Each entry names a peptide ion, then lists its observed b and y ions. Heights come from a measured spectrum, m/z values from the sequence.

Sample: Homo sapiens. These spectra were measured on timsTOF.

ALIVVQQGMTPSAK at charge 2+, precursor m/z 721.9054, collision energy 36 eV
691.344;100 y7
298.213;95 b3
947.461;85 y9
397.281;65 b4
1046.530;63 y10
496.349;42 b5
819.403;32 y8
402.235;29 y4
503.282;28 y5
1041.576;24 b10
305.182;20 y3
634.323;19 y6
809.488;18 b8
218.150;15 y2
752.466;15 b7
1258.682;14 y12
1145.598;12 y11
940.528;9 b9
1296.698;8 b13
624.408;8 b6

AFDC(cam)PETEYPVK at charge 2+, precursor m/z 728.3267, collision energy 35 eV
962.483;100 y8
950.356;41 b8
343.234;40 y3
334.140;36 b3
591.223;30 b5
1122.514;29 y9
1237.541;23 y10
736.388;20 y6
821.313;20 b7
219.113;17 b2
1113.419;17 b9
494.170;16 b4
720.266;16 b6
865.430;16 y7
1309.541;14 b11
506.297;13 y4
635.340;10 y5

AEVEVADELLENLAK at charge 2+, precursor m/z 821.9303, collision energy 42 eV
429.198;100 b4
300.155;87 b3
843.373;82 b8
1044.557;68 y9
599.304;56 b6
1214.663;56 y11
528.266;55 b5
687.404;53 y6
714.330;52 b7
956.457;49 b9
1115.594;49 y10
201.087;41 b2
929.530;41 y8
574.320;36 y5
1425.711;36 b13
800.488;33 y7
1442.774;30 y13
445.277;26 y4
1343.705;26 y12
331.234;22 y3

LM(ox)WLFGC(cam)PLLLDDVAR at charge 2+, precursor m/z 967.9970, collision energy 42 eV
688.362;100 y6
764.380;43 b6
261.127;37 b2
575.278;35 y5
801.446;33 y7
924.411;26 b7
560.290;21 b4
447.206;19 b3
707.359;18 b5
345.224;16 y3
1488.788;16 y13
1228.635;15 y11
1011.583;15 y9
1375.704;15 y12
460.251;14 y4

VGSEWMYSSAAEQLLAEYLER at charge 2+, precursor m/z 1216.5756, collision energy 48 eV
893.473;100 y7
580.309;81 y4
780.389;75 y6
1098.456;73 b10
1006.557;71 y8
709.352;69 y5
1263.658;68 y10
853.355;63 b7
1298.536;54 b12
1579.796;47 y14
1169.493;38 b11
1426.594;30 b13

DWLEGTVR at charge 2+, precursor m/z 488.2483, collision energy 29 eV
561.299;100 y5
432.257;48 y4
274.187;35 y2
415.198;26 b3
674.383;23 y6
375.235;17 y3
302.114;14 b2

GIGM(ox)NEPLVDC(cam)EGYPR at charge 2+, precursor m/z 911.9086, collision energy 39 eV
896.357;100 y7
375.170;96 b4
781.330;63 y6
1042.487;50 b10
927.460;43 b9
621.299;40 y5
1205.562;38 y10
995.425;35 y8
618.255;34 b6

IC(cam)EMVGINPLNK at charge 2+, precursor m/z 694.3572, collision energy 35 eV
698.420;100 y6
471.293;98 y4
755.441;91 y7
403.165;78 b3
1114.593;67 y10
985.550;64 y9
585.336;54 y5
534.205;52 b4
274.122;48 b2
690.295;26 b6
1274.623;25 y11
1014.475;20 b9
633.273;17 b5
854.509;17 y8
803.379;14 b7

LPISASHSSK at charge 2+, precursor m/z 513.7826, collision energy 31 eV
703.337;100 y7
816.421;34 y8
616.305;18 y6
913.474;15 y9
458.236;10 y4
706.388;10 b7
545.268;9 y5
321.177;9 y3
234.145;9 y2
324.228;9 b3
411.260;6 b4
569.329;5 b6

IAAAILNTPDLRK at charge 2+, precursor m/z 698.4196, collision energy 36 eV
956.552;100 y8
843.468;81 y7
729.425;50 y6
327.203;44 b4
440.287;37 b5
416.298;37 y3
303.214;33 y2
1140.674;31 y10
1069.636;30 y9
256.166;30 b3
628.378;26 y5
553.371;23 b6
1282.748;22 y12
768.461;15 b8
667.414;14 b7
1211.711;12 y11
980.541;9 b10